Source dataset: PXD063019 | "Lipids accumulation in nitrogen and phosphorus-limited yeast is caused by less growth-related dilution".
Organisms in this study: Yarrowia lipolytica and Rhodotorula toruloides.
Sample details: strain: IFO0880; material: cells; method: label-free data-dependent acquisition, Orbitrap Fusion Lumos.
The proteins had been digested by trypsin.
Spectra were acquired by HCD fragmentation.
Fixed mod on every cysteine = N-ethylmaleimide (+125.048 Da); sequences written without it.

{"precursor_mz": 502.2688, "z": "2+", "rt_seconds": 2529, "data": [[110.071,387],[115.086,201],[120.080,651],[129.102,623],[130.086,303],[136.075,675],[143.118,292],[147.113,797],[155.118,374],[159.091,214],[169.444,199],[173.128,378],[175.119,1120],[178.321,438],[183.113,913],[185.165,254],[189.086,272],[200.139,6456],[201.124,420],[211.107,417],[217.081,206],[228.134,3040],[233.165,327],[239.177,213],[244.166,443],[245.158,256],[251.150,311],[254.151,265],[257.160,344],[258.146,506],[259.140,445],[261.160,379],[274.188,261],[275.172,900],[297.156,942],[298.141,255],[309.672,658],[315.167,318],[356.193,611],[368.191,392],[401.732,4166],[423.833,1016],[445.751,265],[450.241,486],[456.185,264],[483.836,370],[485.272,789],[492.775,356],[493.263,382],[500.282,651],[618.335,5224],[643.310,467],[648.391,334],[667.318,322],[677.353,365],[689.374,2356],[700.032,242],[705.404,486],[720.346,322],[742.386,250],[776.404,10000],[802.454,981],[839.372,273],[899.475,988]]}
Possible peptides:
1. NLSAPAQFR [98%]
Mods: none; Formula: C44H70N14O13; Calculated mass: 1002.5247 Da; Precursor mass error: -1.6 ppm; Share of listed intensity explained: 60%; Bonds covered: 5 of 8; Neutral mass: 1002.523 Da
Ion assignments: 776.404 y7+ | 200.139 a2+ | 618.335 y5+ | 228.134 b2+ | 689.374 y6+ | 175.119 y1+ | 297.156 b3-H2O+ | 183.113 internal-LS-H2O | 309.672 y5++ | 120.080 immonium F | 450.241 y3+ | 201.124 internal-LS | 211.107 b2-NH3+ | 368.191 b4-H2O+ | 493.263 prec-H2O++ | 173.128 internal-LS-CO | 315.167 b3+ | 298.141 b3-NH3+